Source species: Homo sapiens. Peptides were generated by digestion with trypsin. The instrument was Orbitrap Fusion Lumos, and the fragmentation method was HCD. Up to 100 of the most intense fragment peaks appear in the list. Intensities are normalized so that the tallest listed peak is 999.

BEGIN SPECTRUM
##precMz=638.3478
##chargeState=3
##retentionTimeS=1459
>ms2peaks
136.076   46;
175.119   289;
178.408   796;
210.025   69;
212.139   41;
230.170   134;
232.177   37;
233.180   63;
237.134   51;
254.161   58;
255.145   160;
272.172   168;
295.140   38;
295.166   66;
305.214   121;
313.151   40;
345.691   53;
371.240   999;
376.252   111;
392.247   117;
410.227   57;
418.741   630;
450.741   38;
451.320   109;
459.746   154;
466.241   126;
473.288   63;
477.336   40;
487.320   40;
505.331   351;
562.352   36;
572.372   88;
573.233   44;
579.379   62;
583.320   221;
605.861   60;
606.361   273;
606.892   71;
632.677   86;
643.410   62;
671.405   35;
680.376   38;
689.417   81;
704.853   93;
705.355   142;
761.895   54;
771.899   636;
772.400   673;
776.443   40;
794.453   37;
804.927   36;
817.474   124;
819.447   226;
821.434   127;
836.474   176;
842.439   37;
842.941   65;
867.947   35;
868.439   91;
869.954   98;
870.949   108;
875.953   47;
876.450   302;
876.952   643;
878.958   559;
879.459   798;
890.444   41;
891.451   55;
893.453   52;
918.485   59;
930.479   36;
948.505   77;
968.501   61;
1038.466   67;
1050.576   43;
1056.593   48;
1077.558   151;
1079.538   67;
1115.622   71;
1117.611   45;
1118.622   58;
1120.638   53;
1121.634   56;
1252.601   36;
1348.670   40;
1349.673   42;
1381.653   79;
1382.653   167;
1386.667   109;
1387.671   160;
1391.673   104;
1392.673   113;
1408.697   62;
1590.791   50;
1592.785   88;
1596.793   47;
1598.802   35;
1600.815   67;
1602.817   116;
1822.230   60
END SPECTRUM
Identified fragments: y1 +R at 175.119 | y2 +P at 272.172 | y3 +V at 371.240 | y5 +PD at 583.320 | y7 +PR at 836.474 | y7^2 at 418.741 | y12 at 1408.697 | y12^2 at 704.853 | b1 +[+304.2071]-S at 392.247 | b2 +L at 505.331 | b4 +PS at 689.417 | b5 +Q at 817.474 | b6 +M at 948.505 | b7 +E at 1077.558 | b11^2 at 771.899 | b12^2 +V at 821.434 | b13^2 +P at 869.954 | y2-H2O at 254.161 | y2-NH3 at 255.145 | y7-NH3 at 819.447 | y7-NH3^2 at 410.227 | y9-NH3 at 1079.538 | y12-NH3 at 1391.673 | b2-H2O at 487.320 | b4-H2O at 671.405 | a2 at 477.336 | prec-NH3^3 at 632.677 | internal PSQ-H2O at 295.140 | internal PSQ at 313.151 | internal PRPD at 466.241 | internal PSQME at 573.233 | intact tag at 305.214 | y12^2+i at 705.355 | b11^2+i at 772.400 | y12-NH3+i at 1392.673
Shortlist: {"[+304.2071]-SLPSQMEPRPDVPR": "99%"}
PTMs: a TMTpro tag on the N-terminus; Molecular formula: C76[13C]7H138N22[15N]2O25S; Theoretical neutral mass: 1912.0161 Da; Precursor error: +2.8 ppm; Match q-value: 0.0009; Protein's organism: Homo sapiens